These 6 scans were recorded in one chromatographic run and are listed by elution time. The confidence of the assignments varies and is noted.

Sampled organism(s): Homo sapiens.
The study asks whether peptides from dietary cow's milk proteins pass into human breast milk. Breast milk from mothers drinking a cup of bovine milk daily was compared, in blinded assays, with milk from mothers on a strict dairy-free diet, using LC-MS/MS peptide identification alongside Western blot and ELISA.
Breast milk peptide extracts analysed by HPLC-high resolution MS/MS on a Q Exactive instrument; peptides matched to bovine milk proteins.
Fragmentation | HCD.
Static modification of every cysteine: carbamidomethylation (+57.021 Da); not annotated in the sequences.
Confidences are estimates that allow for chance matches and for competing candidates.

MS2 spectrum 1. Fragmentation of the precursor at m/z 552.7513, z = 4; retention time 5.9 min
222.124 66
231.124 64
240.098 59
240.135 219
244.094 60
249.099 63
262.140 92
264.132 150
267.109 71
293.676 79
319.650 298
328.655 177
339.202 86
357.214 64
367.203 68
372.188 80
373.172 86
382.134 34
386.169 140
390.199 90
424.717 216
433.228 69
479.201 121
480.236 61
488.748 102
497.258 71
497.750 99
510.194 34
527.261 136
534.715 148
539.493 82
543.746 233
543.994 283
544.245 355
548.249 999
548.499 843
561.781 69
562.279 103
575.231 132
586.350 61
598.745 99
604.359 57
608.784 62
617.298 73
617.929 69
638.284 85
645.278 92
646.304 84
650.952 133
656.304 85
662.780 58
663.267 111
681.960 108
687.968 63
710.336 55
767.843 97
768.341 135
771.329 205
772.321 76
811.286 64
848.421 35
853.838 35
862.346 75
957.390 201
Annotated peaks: y2 (262.140) | y3 (390.199) | y4 (527.261) | y4²⁺ (264.132) | y5 (656.304) | y5²⁺ (328.655) | y6 (771.329) | y6²⁺ (386.169) | y8 (957.390) | y8²⁺ (479.201) | y14²⁺ (862.346) | y14³⁺ (575.231) | y15³⁺ (617.929) | y16³⁺ (650.952) | b3 (357.214) | b8²⁺ (497.750) | b9²⁺ (561.781) | b17³⁺ (687.968) | y3-H2O (372.188) | y3-NH3 (373.172) | y5-H2O (638.284) | y5-H2O²⁺ (319.650) | y9-H2O²⁺ (534.715) | y10-H2O²⁺ (598.745) | y11-H2O²⁺ (662.780) | y11-NH3²⁺ (663.267) | y14-NH3²⁺ (853.838) | b2-H2O (240.135) | b3-H2O (339.202) | b5-H2O (604.359) | b6-H2O²⁺ (367.203) | b7-H2O (848.421) | b7-H2O²⁺ (424.717) | b8-H2O²⁺ (488.748) | b10-H2O²⁺ (617.298) | b11-NH3²⁺ (646.304) | b12-H2O²⁺ (710.336) | b13-H2O²⁺ (767.843) | b13-NH3²⁺ (768.341) | parent-H2O⁴⁺ (548.249) | parent-NH3⁴⁺ (548.499) | internal-DQ (244.094) | internal-HE-H2O (249.099) | internal-HE (267.109) | internal-HED (382.134) | internal-HEDQ (510.194)
Putative peptide: EKVKHEDQQQ[+0.9840]GEDEHQDK (0.65); else EKVKHEDQQ[+0.9840]QGEDEHQDK (0.25); else EKVKHEDQ[+0.9840]QQGEDEHQDK (0.05)
Localization is not certain.
Species: Homo sapiens | Measured neutral mass: 2206.976 Da

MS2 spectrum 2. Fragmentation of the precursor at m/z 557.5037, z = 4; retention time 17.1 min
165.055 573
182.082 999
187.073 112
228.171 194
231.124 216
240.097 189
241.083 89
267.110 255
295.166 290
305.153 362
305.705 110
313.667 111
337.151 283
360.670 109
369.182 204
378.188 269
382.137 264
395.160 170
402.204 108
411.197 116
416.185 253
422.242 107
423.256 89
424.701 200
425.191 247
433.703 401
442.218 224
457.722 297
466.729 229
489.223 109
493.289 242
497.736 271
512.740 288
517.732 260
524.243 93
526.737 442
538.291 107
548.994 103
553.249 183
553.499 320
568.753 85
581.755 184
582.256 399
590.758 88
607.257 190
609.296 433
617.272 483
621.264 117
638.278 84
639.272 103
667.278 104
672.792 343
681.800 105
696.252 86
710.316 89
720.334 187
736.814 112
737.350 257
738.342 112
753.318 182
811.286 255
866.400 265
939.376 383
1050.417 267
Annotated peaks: y1 (182.082) | y2 (295.166) | y3 (423.256) | y4 (538.291) | y6²⁺ (402.204) | y7²⁺ (466.729) | y8²⁺ (524.243) | y10²⁺ (617.272) | y16³⁺ (667.278) | b2 (228.171) | b5 (609.296) | b5²⁺ (305.153) | b6 (737.350) | b6²⁺ (369.182) | b7 (866.400) | b7²⁺ (433.703) | b8²⁺ (497.736) | b10²⁺ (590.758) | y7-H2O²⁺ (457.722) | y11-NH3²⁺ (672.792) | y12-H2O²⁺ (736.814) | b6-NH3 (720.334) | b6-NH3²⁺ (360.670) | b7-H2O²⁺ (424.701) | b7-NH3²⁺ (425.191) | b8-NH3²⁺ (489.223) | b9-NH3²⁺ (517.732) | b10-H2O²⁺ (581.755) | b10-NH3²⁺ (582.256) | b11-H2O²⁺ (639.272) | parent-NH3⁴⁺ (553.249) | internal-GE (187.073) | internal-HE (267.110) | internal-HED (382.137) | parent-NH3⁴⁺ iso1 (553.499)
Putative peptide: VKHEDQQ[+0.9840]QGEDEHQDKIY (0.60); else VKHEDQ[+0.9840]QQGEDEHQDKIY (0.35)
Localization is not certain.
Species: Homo sapiens | Measured neutral mass: 2225.986 Da

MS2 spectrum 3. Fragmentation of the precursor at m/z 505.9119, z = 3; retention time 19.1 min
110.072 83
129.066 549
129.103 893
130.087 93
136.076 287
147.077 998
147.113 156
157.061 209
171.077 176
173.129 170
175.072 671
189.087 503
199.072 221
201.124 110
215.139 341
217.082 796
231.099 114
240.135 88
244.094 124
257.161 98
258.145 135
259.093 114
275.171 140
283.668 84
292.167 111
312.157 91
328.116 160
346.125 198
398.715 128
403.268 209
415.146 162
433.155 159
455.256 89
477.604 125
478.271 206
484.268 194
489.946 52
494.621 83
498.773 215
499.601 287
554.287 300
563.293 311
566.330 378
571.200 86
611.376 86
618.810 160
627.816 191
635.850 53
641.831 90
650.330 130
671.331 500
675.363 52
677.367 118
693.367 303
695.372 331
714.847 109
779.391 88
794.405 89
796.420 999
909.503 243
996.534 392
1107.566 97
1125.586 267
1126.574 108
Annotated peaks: y1 (147.113) | y2 (275.171) | y3 (403.268) | y4 (566.330) | y4²⁺ (283.668) | y5 (695.372) | y6 (796.420) | y6²⁺ (398.715) | y7 (909.503) | y7²⁺ (455.256) | y8 (996.534) | y8²⁺ (498.773) | y9 (1125.586) | y9²⁺ (563.293) | y10²⁺ (627.816) | y11²⁺ (671.331) | y12²⁺ (714.847) | b2 (175.072) | y1-H2O (129.103) | y1-NH3 (130.087) | y2-H2O (257.161) | y2-NH3 (258.145) | y5-H2O (677.367) | y6-NH3 (779.391) | y9-H2O (1107.566) | y9-H2O²⁺ (554.287) | y10-H2O²⁺ (618.810) | b2-H2O (157.061) | b3-H2O (244.094) | a2 (147.077) | internal-SI-CO (173.129) | internal-SE-CO (189.087) | internal-SE-H2O (199.072) | internal-SI (201.124) | internal-IT (215.139) | internal-SE (217.082) | internal-TE (231.099) | internal-EE (259.093) | internal-YK (292.167) | internal-SEE-H2O (328.116) | internal-SEE (346.125) | internal-SSEE (433.155) | immonium Y (136.076)
Putative peptide: SSSEESITEYKQK (0.99)
Matched intensity: 80% | Species: Homo sapiens | Measured neutral mass: 1514.714 Da | Stretches of unproven order: none

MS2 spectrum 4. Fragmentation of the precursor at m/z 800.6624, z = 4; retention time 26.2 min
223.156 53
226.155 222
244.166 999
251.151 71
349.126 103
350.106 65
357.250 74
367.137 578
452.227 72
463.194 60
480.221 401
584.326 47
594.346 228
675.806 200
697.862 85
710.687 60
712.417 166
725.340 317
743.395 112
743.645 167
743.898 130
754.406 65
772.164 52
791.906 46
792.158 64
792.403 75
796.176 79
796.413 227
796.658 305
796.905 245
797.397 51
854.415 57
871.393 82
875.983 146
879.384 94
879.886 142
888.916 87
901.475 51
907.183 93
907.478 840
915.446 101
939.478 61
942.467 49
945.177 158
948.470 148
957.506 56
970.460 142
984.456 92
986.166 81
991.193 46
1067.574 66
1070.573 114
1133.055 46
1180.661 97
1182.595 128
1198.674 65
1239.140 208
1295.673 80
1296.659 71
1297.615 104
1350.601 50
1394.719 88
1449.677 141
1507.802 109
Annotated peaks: y2 (244.166) | y3 (357.250) | y9 (1070.573) | y10 (1198.674) | y12²⁺ (712.417) | y15²⁺ (875.983) | y15³⁺ (584.326) | y25³⁺ (907.478) | y26³⁺ (945.177) | y27⁴⁺ (743.395) | b3 (367.137) | b4 (480.221) | b13 (1350.601) | b13²⁺ (675.806) | b14 (1449.677) | b14²⁺ (725.340) | b17²⁺ (888.916) | b20³⁺ (710.687) | b25³⁺ (915.446) | b26³⁺ (948.470) | b27³⁺ (986.166) | y2-H2O (226.155) | y8-H2O (939.478) | y10-H2O (1180.661) | y23-NH3²⁺ (1239.140) | b3-H2O (349.126) | b3-NH3 (350.106) | b4-NH3 (463.194) | a4 (452.227) | parent-NH3⁴⁺ (796.413) | internal-HI-CO (223.156) | internal-HI (251.151) | y27⁴⁺ iso1 (743.645) | y27⁴⁺ iso2 (743.898) | parent-NH3⁴⁺ iso1 (796.658) | parent-NH3⁴⁺ iso2 (796.905)
Putative peptide: DNHIPERAGSGSQ[+0.9840]VPTEPKKLEENEVIPK (0.90)
Matched intensity: 75% | Species: Homo sapiens | Measured neutral mass: 3198.620 Da | Stretches of unproven order: D1-N2, P5-Q13, P15-E17, P18-K19, L21-E25, P28-K29

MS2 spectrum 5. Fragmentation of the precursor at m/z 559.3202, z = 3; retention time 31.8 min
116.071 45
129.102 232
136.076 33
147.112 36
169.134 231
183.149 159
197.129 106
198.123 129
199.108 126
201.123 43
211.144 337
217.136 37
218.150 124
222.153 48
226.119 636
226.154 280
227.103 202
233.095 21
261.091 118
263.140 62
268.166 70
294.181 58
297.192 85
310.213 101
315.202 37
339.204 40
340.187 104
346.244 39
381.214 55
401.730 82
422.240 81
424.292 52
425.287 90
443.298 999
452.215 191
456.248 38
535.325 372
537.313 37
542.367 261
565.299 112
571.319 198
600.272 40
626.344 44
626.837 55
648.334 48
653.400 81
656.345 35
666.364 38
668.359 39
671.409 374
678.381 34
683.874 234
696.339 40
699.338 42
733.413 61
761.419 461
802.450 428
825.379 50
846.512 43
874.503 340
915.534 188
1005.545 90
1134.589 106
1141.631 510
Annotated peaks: y1 (147.112) | y2 (218.150) | y3 (346.244) | y4 (443.298) | y4²⁺ (222.153) | y5 (542.367) | y6 (671.409) | y7 (802.450) | y7²⁺ (401.730) | y8 (915.534) | y10 (1141.631) | y10²⁺ (571.319) | y12²⁺ (683.874) | y13²⁺ (733.413) | b2 (211.144) | b3 (310.213) | b5 (535.325) | b7 (761.419) | b8 (874.503) | b9 (1005.545) | b10 (1134.589) | y1-H2O (129.102) | y2-NH3 (201.123) | y4-H2O (425.287) | y6-H2O (653.400) | y11-H2O²⁺ (626.344) | y11-NH3²⁺ (626.837) | a2 (183.149) | a8 (846.512) | internal-PV-CO (169.134) | internal-PV (197.129) | internal-PQ-CO (198.123) | internal-PE-CO (199.108) | internal-PQ (226.119) | internal-PK (226.154) | internal-PE (227.103) | internal-ME-CO (233.095) | internal-ME (261.091) | internal-PVP (294.181) | internal-PKA (297.192) | internal-PEI (340.187) | internal-PVPQ (422.240) | internal-PQPE (452.215) | internal-PQPEI (565.299) | internal-PEIME (600.272) | internal-PVPQPE (648.334) | internal-PQPEIM (696.339) | internal-PEIMEV (699.338)
Putative peptide: LPVPQPEIMEVPKAK (0.95)
Matched intensity: 93% | Species: Homo sapiens | Measured neutral mass: 1674.939 Da | Stretches of unproven order: L1-P2, P4-Q5, P6-E7

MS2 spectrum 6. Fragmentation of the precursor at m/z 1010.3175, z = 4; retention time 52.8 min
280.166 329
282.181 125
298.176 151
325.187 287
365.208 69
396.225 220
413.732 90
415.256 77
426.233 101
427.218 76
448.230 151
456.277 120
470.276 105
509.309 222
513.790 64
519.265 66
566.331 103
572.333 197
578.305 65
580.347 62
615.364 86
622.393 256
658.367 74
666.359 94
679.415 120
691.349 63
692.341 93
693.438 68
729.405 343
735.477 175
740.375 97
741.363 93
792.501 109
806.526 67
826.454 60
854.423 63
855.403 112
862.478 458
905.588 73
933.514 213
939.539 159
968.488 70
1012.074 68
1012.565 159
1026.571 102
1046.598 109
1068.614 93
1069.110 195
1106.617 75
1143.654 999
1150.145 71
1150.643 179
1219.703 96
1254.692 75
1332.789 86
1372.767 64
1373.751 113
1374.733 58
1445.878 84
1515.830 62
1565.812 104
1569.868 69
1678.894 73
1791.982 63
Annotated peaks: y4 (415.256) | y6 (666.359) | y8 (862.478) | y9 (933.514) | y10 (1046.598) | y11 (1143.654) | y11²⁺ (572.333) | y13 (1373.751) | y15 (1569.868) | b6 (566.331) | b7 (679.415) | b8 (792.501) | b9 (905.588) | y12-H2O (1254.692) | internal-PVT-H2O (280.166) | internal-PLA (282.181) | internal-PVT (298.176) | internal-PVQ (325.187) | internal-PVQA (396.225) | internal-LNPT (426.233) | internal-PVTQ[+0.9840] (427.218) | internal-PVHN (448.230) | internal-PVQAL (509.309) | internal-PLAPVH (615.364) | internal-PVQALL (622.393) | internal-PVHNPI (658.367) | internal-PTHQIY (740.375)
Putative peptide: AVPVQALLLNQELLLNPTHQIYPVTQ[+0.9840]PLAPVHNPISV (0.60); else AVPVQALLLNQELLLN[+0.9840]PTHQIYPVTQPLAPVHNPISV (0.10); else AVPVQALLLN[+0.9840]QELLLNPTHQIYPVTQPLAPVHNPISV (0.10); else AVPVQALLLNQ[+0.9840]ELLLNPTHQIYPVTQPLAPVHNPISV (0.05)
Localization is not certain.
Species: Homo sapiens | Measured neutral mass: 4037.241 Da